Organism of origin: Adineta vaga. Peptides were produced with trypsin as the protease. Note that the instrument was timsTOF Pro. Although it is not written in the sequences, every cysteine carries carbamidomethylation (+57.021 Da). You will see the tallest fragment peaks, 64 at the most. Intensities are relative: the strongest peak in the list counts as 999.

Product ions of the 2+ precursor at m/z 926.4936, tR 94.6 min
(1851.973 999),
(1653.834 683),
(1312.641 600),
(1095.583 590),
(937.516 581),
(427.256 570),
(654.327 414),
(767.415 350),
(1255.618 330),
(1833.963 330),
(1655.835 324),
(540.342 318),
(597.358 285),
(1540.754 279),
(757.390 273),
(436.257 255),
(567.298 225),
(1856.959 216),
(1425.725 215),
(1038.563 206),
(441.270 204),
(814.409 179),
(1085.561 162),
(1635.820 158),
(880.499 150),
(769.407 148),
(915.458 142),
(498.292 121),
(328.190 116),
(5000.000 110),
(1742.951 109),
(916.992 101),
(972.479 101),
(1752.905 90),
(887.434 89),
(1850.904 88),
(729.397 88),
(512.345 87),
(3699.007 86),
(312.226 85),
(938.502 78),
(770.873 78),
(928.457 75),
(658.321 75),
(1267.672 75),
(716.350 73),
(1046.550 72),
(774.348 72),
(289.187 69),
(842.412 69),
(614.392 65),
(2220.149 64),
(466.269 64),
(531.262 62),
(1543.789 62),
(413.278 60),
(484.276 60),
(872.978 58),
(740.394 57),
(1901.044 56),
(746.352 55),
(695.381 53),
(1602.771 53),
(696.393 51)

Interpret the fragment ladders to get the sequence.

The precursor m/z of 926.4936 at charge 2+ translates to a neutral mass of 1850.973 Da.

y ladder as read from the C-terminus, with water plus a proton (19.018) as the base:
y? 289.187: +270.169 = residues not identified by this step
y? 436.257: +147.070 = F
y? 567.298: +131.041 = M
y? 654.327: +87.029 = S
y? 767.415: +113.088 = L/I
y? 880.499: +113.084 = L/I
y? 937.516: +57.017 = G
y? 1038.563: +101.047 = T
y? 1095.583: +57.020 = G
y? 1255.618: +160.035 = C(+57.02)
y? 1312.641: +57.023 = G
y? 1425.725: +113.084 = L/I
y? 1540.754: +115.029 = D
y? 1653.834: +113.080 = L/I
y? 1752.905: +99.071 = V
Interval from the last y ion to the full peptide (MH+): 99.07 = V

b ladder (N-terminus first), start = proton (1.007):
b? 312.226: +311.219 = residues not identified by this step
b? 427.256: +115.030 = D
b? 540.342: +113.086 = L/I
b? 597.358: +57.016 = G
b? 757.390: +160.032 = C(+57.02)
b? 814.409: +57.019 = G
b? 915.458: +101.049 = T
b? 972.479: +57.021 = G
b? 1085.561: +113.082 = L/I

Sequence with mass gaps: VVLDLGCGTGLLSMF[270.169]. Any L could be I.

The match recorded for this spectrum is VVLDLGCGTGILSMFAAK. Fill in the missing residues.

270.169 Da is AAK, whose residues add up to 270.169.
Total: 1850.963 Da calculated, 1850.973 Da from the precursor.

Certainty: confident, 99%
Fragment assignments: precursor+ (1851.973), y16+ (1653.834), y13+ (1312.641), y11+ (1095.583), y9+ (937.516), b4+ (427.256), y6+ (654.327), y7+ (767.415), y12+ (1255.618), b5+ (540.342), b6+ (597.358), y15+ (1540.754), b7+ (757.390), y4+ (436.257), y5+ (567.298), y14+ (1425.725), y10+ (1038.563), VLDL internal (441.270), b8+ (814.409), b11+ (1085.561), y16-H2O+ (1635.820), y8+ (880.499), b9+ (915.458), b10+ (972.479), y17+ (1752.905), a7+ (729.397), a5+ (512.345), b3+ (312.226), y15++ (770.873), b13-H2O+ (1267.672), y3+ (289.187)